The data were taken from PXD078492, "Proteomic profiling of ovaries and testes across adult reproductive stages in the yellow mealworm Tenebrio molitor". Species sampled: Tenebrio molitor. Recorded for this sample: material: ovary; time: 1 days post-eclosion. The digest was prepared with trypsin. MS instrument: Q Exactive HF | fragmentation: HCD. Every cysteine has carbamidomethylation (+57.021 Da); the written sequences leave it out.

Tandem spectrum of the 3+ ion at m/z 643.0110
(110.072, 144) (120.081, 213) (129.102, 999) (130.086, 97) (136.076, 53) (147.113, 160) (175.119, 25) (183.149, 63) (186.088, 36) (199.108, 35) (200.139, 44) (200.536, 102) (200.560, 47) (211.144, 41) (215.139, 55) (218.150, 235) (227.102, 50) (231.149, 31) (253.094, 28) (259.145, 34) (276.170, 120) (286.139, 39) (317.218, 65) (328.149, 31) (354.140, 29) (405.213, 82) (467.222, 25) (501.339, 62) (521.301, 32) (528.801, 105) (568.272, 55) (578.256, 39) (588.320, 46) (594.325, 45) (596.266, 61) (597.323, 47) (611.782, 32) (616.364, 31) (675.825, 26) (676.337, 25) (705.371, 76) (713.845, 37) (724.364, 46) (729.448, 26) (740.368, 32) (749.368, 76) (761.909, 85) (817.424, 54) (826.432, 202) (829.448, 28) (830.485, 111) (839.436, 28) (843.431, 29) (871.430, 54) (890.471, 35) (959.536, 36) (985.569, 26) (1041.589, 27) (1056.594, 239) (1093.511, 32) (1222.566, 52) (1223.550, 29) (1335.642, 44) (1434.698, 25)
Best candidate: FKEISEHPETIDALVAK
Certainty: 0.99
Alternatives: none
Modifications: none | Formula: C87H139N21O28 | Precursor mass error: +0.7 ppm | Cleavages seen: 13 of 16 | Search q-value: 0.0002 | From protein: 12 kDa hemolymph protein e (Q7YWD4) | Measured neutral mass: 1926.011 Da | Residues whose order the peaks leave open: S5-H7, E9-T10
Peak identities:
immonium H	110.072
immonium F	120.081
y1-H2O	129.102
y1-NH3	130.086
y1	147.113
internal PE-CO	199.108
y2-H2O	200.139
internal TI	215.139
y2	218.150
internal PE	227.102
b2-NH3	259.145
b2	276.170
y3	317.218
internal PET	328.149
internal SEH	354.140
b3	405.213
internal ISEH	467.222
y5	501.339
y10²⁺	528.801
y11-H2O²⁺	588.320
y6	616.364
y13²⁺	705.371
b12²⁺	713.845
y7	729.448
b13²⁺	749.368
y14²⁺	761.909
y15-H2O²⁺	817.424
y15²⁺	826.432
a7	843.431
b7	871.430
y16²⁺	890.471
y9	959.536
y10	1056.594